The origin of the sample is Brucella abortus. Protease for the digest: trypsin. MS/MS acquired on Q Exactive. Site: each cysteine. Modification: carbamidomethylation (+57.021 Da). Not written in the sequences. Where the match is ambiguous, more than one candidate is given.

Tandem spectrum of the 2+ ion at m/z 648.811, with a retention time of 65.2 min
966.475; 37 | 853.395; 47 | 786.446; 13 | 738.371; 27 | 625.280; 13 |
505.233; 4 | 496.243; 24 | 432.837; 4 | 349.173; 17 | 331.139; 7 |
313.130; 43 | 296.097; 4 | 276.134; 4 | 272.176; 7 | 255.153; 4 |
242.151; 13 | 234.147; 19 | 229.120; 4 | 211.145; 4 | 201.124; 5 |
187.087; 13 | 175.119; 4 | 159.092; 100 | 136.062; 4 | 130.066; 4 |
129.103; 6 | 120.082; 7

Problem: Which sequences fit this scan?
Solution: GSWLDIEFDSK
Assignment confidence: 0.99
Could also be: n/a

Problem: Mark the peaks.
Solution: 159.092 = Imm-W, 853.395 = y(7), 313.130 = b(3)-H2O, 966.475 = y(8), 738.371 = y(6), 496.243 = y(4), 234.147 = y(2), 349.173 = y(3), 625.280 = y(5), 331.139 = b(3), 120.082 = Imm-F, 129.103 = y(1)-H2O, 201.124 = internal-LD-CO, 505.233 = internal-DIEF, 229.120 = internal-LD

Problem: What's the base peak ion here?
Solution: That peak, m/z 159.092, is Imm-W: the immonium ion of tryptophan.